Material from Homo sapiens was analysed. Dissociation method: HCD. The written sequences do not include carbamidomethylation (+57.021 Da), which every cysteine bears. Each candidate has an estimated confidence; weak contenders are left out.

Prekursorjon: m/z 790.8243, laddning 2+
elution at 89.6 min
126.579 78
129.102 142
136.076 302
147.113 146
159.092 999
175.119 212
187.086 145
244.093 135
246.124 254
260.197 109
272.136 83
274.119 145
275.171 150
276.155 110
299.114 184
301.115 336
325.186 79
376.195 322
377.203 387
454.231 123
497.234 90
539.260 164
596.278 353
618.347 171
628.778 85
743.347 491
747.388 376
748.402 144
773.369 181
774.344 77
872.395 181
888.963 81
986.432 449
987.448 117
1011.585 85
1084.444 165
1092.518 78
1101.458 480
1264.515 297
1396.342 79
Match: [Carbamyl]-SWYDNEFGYSNR 0.99
Error: +0.8 ppm
Source protein: Glyceraldehyde-3-phosphate dehydrogenase (GAPDH, P04406)
Organism: Homo sapiens
Stretches of unproven order: S1-W2, S10-N11
Explained peaks:
136.076 immonium Y
159.092 immonium W
175.119 y1
244.093 int NE
272.136 y2-NH3
299.114 b2-H2O
376.195 y3
539.260 y4
596.278 y5
743.347 y6
872.395 y7
986.432 y8
1101.458 y9
1264.515 y10